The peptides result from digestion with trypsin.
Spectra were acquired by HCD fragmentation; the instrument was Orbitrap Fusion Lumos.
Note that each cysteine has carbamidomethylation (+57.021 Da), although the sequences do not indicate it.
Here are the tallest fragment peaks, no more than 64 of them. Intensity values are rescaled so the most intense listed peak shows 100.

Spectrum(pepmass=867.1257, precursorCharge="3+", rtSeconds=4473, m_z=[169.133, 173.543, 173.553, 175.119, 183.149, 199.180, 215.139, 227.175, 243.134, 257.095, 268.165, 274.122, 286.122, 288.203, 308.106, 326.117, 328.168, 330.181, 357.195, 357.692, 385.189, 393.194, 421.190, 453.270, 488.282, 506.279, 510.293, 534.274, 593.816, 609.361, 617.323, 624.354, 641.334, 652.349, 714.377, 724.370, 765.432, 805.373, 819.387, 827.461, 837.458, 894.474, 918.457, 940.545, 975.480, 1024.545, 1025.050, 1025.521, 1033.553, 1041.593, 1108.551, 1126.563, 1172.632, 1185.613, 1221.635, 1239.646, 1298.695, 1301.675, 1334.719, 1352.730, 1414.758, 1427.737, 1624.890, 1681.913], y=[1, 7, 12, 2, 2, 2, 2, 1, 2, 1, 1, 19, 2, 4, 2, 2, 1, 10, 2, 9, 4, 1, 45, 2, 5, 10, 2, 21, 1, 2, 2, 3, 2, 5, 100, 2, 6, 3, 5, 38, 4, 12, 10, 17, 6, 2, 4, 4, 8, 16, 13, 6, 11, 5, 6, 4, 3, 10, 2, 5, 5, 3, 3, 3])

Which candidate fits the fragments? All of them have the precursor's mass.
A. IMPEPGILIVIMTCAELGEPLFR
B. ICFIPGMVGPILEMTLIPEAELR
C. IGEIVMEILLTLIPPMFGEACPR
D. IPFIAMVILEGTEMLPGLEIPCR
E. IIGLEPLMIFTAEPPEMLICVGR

Candidate B, ICFIPGMVGPILEMTLIPEAELR. Totals of matched b and y ions: 1 for A, 24 for B, 1 for C, 3 for D and 2 for E.

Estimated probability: 0.99
Peak annotations: 714.38 y6 | 421.19 b3 | 827.46 y7 | 534.27 b4 | 274.12 b2 | 940.55 y8 | 1041.59 y9 | 1172.63 y10 | 918.46 b8 | 1301.68 y11 | 506.28 a4 | 357.69 y6^2+ | 1033.55 y19^2+ | 975.48 b9 | 488.28 y4 | 1185.61 b11 | 1414.76 y12 | 819.39 b7 | 385.19 int PGMV | 288.20 y2 | 1025.05 y19-NH3^2+ | 1298.70 b12 | 1427.74 b13 | 1681.91 y15 | 1624.89 y14 | 1024.55 y19-H2O^2+ | 243.13 int LE | 175.12 y1 | 286.12 int PGM | 453.27 int PILE | 308.11 int CF | 617.32 y5 | 215.14 int TL | 199.18 int IL-CO | 227.18 int IL | 393.19 a3 | 268.17 int IPG